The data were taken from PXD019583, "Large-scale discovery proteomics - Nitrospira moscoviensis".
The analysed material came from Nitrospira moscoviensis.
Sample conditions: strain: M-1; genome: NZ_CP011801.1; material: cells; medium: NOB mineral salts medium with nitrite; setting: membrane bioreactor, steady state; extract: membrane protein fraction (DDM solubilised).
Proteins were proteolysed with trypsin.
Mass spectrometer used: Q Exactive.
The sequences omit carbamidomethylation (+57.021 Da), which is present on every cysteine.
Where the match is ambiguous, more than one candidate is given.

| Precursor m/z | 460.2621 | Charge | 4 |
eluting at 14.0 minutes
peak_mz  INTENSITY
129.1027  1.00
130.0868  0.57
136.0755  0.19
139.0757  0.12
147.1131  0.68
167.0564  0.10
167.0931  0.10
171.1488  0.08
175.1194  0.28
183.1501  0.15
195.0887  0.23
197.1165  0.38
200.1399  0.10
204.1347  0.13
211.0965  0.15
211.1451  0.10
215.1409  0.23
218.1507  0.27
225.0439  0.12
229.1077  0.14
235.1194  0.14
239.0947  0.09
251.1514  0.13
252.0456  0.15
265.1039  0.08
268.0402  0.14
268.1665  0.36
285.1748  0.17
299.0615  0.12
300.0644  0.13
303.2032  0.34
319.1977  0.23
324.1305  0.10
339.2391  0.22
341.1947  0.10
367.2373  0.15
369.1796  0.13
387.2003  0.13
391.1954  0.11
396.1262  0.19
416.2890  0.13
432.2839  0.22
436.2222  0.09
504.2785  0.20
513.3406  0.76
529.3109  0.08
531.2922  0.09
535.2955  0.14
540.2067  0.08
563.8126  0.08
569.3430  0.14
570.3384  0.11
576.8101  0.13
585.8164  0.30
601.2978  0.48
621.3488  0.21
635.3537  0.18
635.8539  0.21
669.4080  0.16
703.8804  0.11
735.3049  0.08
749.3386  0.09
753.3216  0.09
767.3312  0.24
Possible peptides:
1) RTEVDNRVVTVHLTAK	0.99
Modified residues: none
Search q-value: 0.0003
Protein's organism: Nitrospira moscoviensis
Neutral mass: 1837.019 Da
Fragment matches:
- 129.1027: y1-H2O
- 130.0868: y1-NH3
- 147.1131: y1
- 200.1399: y2-H2O
- 218.1507: y2
- 285.1748: y5^2
- 319.1977: y3
- 387.2003: b3
- 432.2839: y4
- 436.2222: b7^2
- 535.2955: b9^2
- 569.3430: y5
- 576.8101: b10-H2O^2
- 585.8164: b10^2
- 601.2978: b5
- 635.3537: b11^2
- 635.8539: b11^2+i
- 703.8804: b12^2
Likely co-fragmented peptide: IEGHTDNVPIGVK, 3+, precursor 460.25. Ions: y3 303.2032, y4 416.2890, y5 513.3406, b7 767.3312